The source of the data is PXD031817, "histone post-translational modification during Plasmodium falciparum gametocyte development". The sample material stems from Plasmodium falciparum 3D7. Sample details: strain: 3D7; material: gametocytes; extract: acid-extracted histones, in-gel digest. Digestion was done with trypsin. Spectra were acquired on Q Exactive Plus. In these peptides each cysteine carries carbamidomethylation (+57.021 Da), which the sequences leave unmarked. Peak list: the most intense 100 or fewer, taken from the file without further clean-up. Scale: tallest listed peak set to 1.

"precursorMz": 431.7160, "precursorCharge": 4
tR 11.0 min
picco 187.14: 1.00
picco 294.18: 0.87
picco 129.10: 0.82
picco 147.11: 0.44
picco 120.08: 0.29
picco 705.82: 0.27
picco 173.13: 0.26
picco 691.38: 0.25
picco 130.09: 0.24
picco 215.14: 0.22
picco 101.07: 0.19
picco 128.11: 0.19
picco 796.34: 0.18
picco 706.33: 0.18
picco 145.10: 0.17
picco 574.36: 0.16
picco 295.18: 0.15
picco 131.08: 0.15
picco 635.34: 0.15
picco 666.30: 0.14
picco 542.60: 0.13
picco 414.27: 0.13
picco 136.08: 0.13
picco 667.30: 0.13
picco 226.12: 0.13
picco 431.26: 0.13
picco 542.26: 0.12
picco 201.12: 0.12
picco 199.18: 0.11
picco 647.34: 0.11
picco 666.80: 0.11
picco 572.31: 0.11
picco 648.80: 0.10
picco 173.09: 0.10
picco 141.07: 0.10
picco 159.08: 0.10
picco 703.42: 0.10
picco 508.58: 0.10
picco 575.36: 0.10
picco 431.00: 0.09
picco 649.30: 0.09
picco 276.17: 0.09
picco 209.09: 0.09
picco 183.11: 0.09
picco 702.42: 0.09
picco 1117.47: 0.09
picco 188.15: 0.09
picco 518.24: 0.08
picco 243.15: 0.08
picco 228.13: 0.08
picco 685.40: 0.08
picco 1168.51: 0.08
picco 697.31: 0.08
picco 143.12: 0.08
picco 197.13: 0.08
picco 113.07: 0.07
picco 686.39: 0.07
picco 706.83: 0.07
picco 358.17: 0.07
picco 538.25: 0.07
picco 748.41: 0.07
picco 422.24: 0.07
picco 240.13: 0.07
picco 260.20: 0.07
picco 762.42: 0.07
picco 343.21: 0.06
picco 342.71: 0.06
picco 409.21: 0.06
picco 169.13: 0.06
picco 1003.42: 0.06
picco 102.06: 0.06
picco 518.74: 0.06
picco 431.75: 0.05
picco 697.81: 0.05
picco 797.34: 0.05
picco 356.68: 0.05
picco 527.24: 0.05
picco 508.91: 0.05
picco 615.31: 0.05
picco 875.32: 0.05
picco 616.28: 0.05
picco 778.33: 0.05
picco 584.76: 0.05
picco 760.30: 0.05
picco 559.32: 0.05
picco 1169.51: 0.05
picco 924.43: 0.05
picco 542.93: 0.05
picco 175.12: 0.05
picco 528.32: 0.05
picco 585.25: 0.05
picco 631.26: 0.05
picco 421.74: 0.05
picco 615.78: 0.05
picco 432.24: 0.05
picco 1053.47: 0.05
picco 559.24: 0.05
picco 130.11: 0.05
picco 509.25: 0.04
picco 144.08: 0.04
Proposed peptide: VTLNKDEKEEEDFK 99%
Mods: none | Molecular formula: C74H118N18O29 | Calculated monoisotopic mass: 1722.8312 Da | Precursor mass error: +2.1 ppm | Share of listed intensity explained: 48% | Backbone bonds with an ion: 13 of 13 | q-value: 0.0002 | Residues whose order the peaks leave open: none
Ion assignments:
147.11: y1
294.18: y2
409.21: y3
538.25: y4
667.30: y5
796.34: y6
924.43: y7
1053.47: y8
527.24: y8^2
1168.51: y9
584.76: y9^2
648.80: y10^2
705.82: y11^2
508.58: y12^3
542.26: y13^3
201.12: b2
129.10: y1-H2O
130.09: y1-NH3
276.17: y2-H2O
778.33: y6-H2O
518.24: y8-H2O^2
697.31: y11-NH3^2
183.11: b2-H2O
173.13: a2
358.17: int(NKD)
102.06: imm(E)
120.08: imm(F)
130.11: y1-H2O M+1
295.18: y2 M+1
508.91: y12^3 M+1
509.25: y12^3 M+2
518.74: y8-H2O^2 M+1
542.60: y13^3 M+1
542.93: y13^3 M+2
649.30: y10^2 M+1
697.81: y11-NH3^2 M+1
706.33: y11^2 M+1
706.83: y11^2 M+2
797.34: y6 M+1
1169.51: y9 M+1